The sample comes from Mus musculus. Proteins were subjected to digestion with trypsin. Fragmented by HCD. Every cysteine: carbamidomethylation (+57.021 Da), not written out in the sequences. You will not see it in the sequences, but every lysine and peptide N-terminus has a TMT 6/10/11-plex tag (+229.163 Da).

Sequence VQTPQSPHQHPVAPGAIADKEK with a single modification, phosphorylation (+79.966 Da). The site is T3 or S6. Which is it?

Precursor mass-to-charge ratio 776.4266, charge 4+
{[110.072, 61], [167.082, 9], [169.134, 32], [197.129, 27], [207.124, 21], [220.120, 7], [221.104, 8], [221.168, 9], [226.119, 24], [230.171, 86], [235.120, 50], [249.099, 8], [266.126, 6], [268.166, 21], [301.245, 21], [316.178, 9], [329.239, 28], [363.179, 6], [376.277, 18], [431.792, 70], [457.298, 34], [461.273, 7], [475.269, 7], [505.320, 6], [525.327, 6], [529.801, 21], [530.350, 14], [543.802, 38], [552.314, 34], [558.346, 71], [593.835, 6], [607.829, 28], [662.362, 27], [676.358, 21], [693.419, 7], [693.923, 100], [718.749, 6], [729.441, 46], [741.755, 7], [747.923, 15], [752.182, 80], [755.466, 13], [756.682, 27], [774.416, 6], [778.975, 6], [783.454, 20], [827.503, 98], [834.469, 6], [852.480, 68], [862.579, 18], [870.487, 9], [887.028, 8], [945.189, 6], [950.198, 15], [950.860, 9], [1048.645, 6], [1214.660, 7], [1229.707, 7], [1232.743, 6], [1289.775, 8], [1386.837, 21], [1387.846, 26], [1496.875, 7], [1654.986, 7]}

Looking at b3 at 558.346 and b5 at 783.454, the match is with S6, not with T3. The site is S6: VQTPQS(+79.97)PHQHPVAPGAIADKEK.

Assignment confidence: 0.99
Explained peaks: immonium H 110.072, internal-PV-CO 169.134, internal-PV 197.129, internal-PH-CO 207.124, internal-PQ 226.119, intact tag 230.171, internal-PH 235.120, internal-HQ 266.126, internal-PVA 268.166, a1 301.245, b1 329.239, internal-PHQ 363.179, y1 376.277, y3^2+ 431.792, b2 457.298, y2 505.320, a3 530.350, b8-H3PO4^2+ 543.802, b3 558.346, b9-H3PO4^2+ 607.829, b10-H3PO4^2+ 676.358, y9^2+ 693.923, y10^2+ 729.441, a5 755.466, b12-H3PO4^2+ 774.416, y11^2+ 778.975, b5 783.454, y12^2+ 827.503, b6-H3PO4 852.480, y3 862.579, y13-H2O^2+ 887.028, y5 1048.645, b9-H3PO4 1214.660, y8 1289.775, y9 1386.837, y9 M+1 1387.846